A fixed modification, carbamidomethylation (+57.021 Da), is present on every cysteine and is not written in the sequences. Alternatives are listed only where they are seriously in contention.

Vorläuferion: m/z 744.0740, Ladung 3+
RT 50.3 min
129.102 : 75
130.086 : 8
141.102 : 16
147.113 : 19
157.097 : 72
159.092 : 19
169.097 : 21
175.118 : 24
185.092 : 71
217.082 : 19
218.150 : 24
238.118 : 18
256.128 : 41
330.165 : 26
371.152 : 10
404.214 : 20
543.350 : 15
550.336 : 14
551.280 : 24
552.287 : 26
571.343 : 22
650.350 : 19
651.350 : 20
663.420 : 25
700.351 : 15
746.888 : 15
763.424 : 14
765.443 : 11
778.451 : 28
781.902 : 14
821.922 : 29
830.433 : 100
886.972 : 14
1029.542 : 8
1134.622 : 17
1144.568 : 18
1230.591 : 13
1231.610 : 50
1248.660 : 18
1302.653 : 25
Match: KSELLPAGWNNNKDLYVLR
Confidence in the match: firm
Runners-up: none found
Modified residues: none; Chemical formula: C101H160N28O29; Precursor error: +4.3 ppm; Share of listed intensity explained: 35%; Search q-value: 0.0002; Order not fixed by the main ion series: K1-L4, A7-W9, N11-K13, Y16-L18
Ion assignments: 175.118 [y1], 550.336 [y4], 663.420 [y5], 778.451 [y6], 1134.622 [y9], 1248.660 [y10], 781.902 [y13++], 830.433 [y14++], 886.972 [y15++], 571.343 [b5], 821.922 [y14-NH3++], 543.350 [a5], 330.165 [int(SEL)], 159.092 [Imm-W]

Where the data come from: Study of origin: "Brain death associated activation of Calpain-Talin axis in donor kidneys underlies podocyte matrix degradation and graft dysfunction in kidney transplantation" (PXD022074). The biological material was derived from Homo sapiens. The sample: run type: fraction series; material: kidney cortex biopsy, pooled; fraction: gel slice 17. Protein cleavage by trypsin. Note that the instrument was Q Exactive HF.